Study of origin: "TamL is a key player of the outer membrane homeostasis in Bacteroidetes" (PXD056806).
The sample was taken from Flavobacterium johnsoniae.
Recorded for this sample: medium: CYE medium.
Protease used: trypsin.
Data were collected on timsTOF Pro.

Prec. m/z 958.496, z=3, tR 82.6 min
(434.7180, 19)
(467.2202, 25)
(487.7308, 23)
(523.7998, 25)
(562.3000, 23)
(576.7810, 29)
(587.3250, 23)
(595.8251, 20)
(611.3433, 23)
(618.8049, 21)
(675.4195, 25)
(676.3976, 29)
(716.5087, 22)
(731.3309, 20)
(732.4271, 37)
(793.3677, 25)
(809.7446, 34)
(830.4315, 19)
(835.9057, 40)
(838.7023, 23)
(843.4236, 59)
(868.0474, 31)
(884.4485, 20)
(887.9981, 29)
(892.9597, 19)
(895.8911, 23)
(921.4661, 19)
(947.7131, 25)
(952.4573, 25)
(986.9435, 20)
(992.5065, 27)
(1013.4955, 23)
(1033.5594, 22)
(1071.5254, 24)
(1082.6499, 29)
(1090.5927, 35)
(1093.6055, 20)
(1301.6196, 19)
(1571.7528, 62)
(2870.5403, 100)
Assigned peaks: {"b14": 1571.7528, "y7": 732.4271, "y11": 1090.5927, "y19-H2O^2+": 992.5065, "b20^2+": 1071.5254, "b19-NH3^2+": 1013.4955, "y10": 1033.5594, "y16^2+": 830.4315}
Potential peptides:
#1 SKVDDDVLDNLEEVLVGSDVGVNTTLK, tentative, 60%
Neutral mass: 2872.466 Da